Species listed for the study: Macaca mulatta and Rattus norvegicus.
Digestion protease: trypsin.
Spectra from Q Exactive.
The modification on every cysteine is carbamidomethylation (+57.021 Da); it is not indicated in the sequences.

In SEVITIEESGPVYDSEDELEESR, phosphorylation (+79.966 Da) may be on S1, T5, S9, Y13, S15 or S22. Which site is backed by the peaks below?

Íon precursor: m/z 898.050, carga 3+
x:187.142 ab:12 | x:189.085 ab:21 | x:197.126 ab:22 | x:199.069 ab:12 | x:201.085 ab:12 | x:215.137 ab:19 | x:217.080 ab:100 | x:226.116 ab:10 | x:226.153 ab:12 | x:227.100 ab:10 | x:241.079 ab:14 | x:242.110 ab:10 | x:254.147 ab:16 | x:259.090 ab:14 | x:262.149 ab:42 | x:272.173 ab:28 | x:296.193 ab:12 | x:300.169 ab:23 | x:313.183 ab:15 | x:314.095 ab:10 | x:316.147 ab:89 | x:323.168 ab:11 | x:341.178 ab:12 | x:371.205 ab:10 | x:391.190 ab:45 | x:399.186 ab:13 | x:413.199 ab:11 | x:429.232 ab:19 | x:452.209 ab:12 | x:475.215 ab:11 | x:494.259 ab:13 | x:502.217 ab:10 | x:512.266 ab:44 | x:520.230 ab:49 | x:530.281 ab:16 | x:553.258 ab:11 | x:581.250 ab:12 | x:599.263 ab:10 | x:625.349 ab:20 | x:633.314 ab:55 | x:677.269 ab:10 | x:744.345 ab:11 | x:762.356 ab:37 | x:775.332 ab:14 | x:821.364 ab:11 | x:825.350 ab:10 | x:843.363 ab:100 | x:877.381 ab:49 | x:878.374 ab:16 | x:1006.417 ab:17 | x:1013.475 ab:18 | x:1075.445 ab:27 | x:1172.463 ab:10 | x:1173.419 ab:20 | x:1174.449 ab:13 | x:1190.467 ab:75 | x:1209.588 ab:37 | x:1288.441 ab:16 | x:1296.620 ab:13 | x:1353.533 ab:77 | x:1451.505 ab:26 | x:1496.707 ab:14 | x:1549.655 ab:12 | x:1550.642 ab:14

The peptide is SEVITIEESGPVYDS[Phospho]EDELEESR; the site is S15. When tested against y9 at 1173.419 and y10 at 1288.441, the placement at S15 holds and the placement at Y13 does not. Supporting ion data: y9 at 1173.419, y10 at 1288.441 and y11 at 1451.505. Fit: S15, not S9. The ions y4 at 520.230, y5 at 633.314 and y7 at 877.381 fit S15 and not S22.

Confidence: 0.99
Fragment ions: 187.142: IT-CO internal, 189.085: a2, 197.126: PV internal, 199.069: b2-H2O, 215.137: IT internal, 217.080: b2, 241.079: EE-H2O internal, 242.110: SGP internal, 254.147: GPV internal, 259.090: EE internal, 262.149: y2, 316.147: b3, 341.178: SGPV internal, 391.190: y3, 429.232: b4, 475.215: PVYD internal, 502.217: y4-H2O, 512.266: b5-H2O, 520.230: y4, 530.281: b5, 625.349: b6-H2O, 633.314: y5, 677.269: y11-H3PO4²⁺, 744.345: y6-H2O, 762.356: y6, 775.332: y13-H3PO4²⁺, 877.381: y7, 1006.417: y8, 1075.445: y9-H3PO4, 1173.419: y9, 1190.467: y10-H3PO4, 1288.441: y10, 1353.533: y11-H3PO4, 1451.505: y11, 1549.655: y13-H3PO4